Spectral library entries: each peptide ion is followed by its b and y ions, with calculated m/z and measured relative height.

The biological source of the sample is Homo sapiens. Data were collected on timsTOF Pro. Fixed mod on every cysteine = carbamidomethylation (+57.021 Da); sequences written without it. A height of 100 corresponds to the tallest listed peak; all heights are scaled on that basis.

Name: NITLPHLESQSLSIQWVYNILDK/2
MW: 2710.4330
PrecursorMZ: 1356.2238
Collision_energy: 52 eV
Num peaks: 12
488.308 45 y4
602.351 18 y5
765.414 35 y6
864.483 100 y7
918.504 56 b8
1005.536 16 b9
1050.562 61 y8
1133.595 32 b10
1178.620 66 y9
1220.627 71 b11
1378.737 73 y11
1533.827 18 b14

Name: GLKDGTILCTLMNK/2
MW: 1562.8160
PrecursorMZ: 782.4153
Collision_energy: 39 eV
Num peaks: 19
261.156 50 y2
299.208 19 b3
392.196 100 y3
414.235 84 b4
471.256 47 b5
505.280 43 y4
572.304 30 b6
606.328 77 y5
685.388 37 b7
766.359 30 y6
798.472 40 b8
879.443 53 y7
992.527 25 y8
1059.550 19 b10
1093.574 24 y9
1150.596 17 y10
1172.634 9 b11
1265.623 20 y11
1303.675 9 b12

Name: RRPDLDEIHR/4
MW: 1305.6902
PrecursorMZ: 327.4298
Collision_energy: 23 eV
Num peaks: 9
263.148 52 b4^2
312.178 41 y2
319.690 42 b5^2
377.204 100 b6^2
410.262 7 b3
425.262 7 y3
441.725 32 b7^2
638.373 33 b5
669.331 41 y5

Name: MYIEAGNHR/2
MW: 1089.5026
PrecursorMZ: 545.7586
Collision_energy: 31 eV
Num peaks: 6
295.111 44 b2
483.242 69 y4
554.279 100 y5
683.322 39 y6
796.406 61 y7
959.469 36 y8

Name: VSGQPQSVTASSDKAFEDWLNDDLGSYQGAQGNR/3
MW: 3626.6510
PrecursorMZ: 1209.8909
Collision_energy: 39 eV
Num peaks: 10
289.162 100 y2
346.183 32 y3
372.188 10 b4
602.300 11 y6
783.400 23 b8
897.414 77 y16^2
1192.549 23 y21^2
1265.587 35 y12
1324.609 10 b25^2
1628.743 56 y30^2

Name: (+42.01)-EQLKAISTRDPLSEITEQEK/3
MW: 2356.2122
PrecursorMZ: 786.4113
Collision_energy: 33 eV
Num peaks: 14
276.155 75 y2
404.214 43 y3
533.257 81 y4
741.402 62 b13^2
747.388 30 y6
805.923 100 b14^2
812.451 80 b7
876.431 33 y7
912.989 57 b16^2
913.499 46 b8
973.015 94 y17^2
977.510 14 b17^2
1041.539 17 b18^2
1106.061 43 b19^2

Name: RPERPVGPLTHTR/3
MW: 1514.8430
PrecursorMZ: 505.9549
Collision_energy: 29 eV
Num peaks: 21
270.156 57 b4^2
276.167 50 y2
383.204 49 b3
391.219 59 y7^2
413.226 56 y3
440.754 79 y8^2
445.254 48 b8^2
501.796 28 b9^2
514.273 29 y4
552.320 49 b10^2
567.331 50 y10^2
620.849 54 b11^2
627.357 39 y5
631.852 39 y11^2
636.358 55 b5
680.378 100 y12^2
724.410 44 y6
735.426 21 b6
781.432 83 y7
880.500 39 y8
977.553 22 y9

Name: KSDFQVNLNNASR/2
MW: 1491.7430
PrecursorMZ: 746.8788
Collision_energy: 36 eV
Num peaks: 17
262.151 36 y2
331.161 100 b3
333.188 42 y3
447.231 22 y4
478.230 8 b4
561.274 34 y5
606.288 11 b5
674.358 29 y6
705.357 43 b6
788.401 60 y7
819.400 9 b7
887.469 49 y8
932.484 18 b8
1015.528 55 y9
1162.596 20 y10
1277.623 10 y11
1364.655 39 y12

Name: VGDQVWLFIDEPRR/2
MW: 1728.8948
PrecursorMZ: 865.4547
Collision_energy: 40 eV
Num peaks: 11
400.183 65 b4
428.273 68 y3
499.251 32 b5
557.315 60 y4
685.330 100 b6
932.495 40 y7
945.483 56 b8
1045.579 47 y8
1058.567 84 b9
1173.594 16 b10
1302.636 68 b11

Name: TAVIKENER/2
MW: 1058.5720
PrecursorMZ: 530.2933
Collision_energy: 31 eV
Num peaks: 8
272.160 16 b3
418.204 29 y3
547.247 75 y4
642.382 15 b6
675.342 100 y5
788.426 52 y6
887.495 15 y7
958.532 3 y8